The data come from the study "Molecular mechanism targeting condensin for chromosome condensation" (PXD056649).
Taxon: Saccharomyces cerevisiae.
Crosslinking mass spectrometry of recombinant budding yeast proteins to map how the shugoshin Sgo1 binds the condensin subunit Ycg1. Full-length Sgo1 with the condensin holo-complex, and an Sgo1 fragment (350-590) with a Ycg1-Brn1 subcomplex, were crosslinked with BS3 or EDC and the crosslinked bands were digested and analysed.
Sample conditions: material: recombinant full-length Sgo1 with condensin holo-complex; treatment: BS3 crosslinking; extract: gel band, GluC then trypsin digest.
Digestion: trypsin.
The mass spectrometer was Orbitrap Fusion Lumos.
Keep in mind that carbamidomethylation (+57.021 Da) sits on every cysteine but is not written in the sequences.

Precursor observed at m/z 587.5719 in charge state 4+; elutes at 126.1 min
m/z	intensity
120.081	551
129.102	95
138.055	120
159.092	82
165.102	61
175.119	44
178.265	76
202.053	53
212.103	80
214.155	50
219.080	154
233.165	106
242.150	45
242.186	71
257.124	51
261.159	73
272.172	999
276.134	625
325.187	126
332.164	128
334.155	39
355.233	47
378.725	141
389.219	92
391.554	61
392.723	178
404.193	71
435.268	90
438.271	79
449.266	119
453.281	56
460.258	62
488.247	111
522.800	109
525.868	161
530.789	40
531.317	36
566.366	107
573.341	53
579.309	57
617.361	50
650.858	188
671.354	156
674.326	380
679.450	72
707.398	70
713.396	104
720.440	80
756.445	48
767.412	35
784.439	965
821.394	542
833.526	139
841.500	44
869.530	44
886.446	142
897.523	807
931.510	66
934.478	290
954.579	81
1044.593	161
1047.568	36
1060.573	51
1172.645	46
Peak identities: 175.119 [y1 +R]; 272.172 [y2 +P]; 488.247 [y4 +TD]; 674.326 [y5 +W]; 821.394 [y6 +F]; 934.478 [y7 +L]; 1047.568 [y8 +L]; 219.080 [b2 +AM[Oxidation]]; 332.164 [b3 +L]; 460.258 [b4 +K]; 671.354 [b6 +PN]; 784.439 [b7 +I]; 392.723 [b7^2+]; 897.523 [b8 +I]; 449.266 [b8^2+]; 1044.593 [b9 +F]; 522.800 [b9^2+]; 1172.645 [b10 +Q]; 650.858 [b11^2+ +Q]; 707.398 [b12^2+ +L]; 579.309 [y9-18^2+]; 720.440 [b7-64]; 767.412 [b7-17]; 833.526 [b8-64]; 756.445 [a7]; 869.530 [a8]; 212.103 [PN internal]; 214.155 [QL-28 internal]; 233.165 [IF-28 internal]; 242.150 [QL internal]; 242.186 [LK internal]; 257.124 [QQ internal]; 261.159 [IF internal]; 276.134 [FQ internal]; 325.187 [PNI internal]; 334.155 [FW internal]; 355.233 [QLL internal]; 389.219 [M[Oxidation]LK internal]; 404.193 [FQQ internal]; 438.271 [PNII internal]; 453.281 [LKPN internal]; 713.396 [PNIIFQ internal]; 120.081 [immonium F]; 159.092 [immonium W]
Call: AM[Oxidation]LKPNIIFQQLLFWTDPR
Match probability: 99%
Modified residues: oxidation on M2; Formula: C111H171N27O27S; Theoretical neutral mass: 2346.2558 Da; Precursor error: +1.1 ppm; Cleavages seen: 15 of 18; Organism: Saccharomyces cerevisiae; Residues whose order the peaks leave open: A1-M2, P5-N6, T16-D17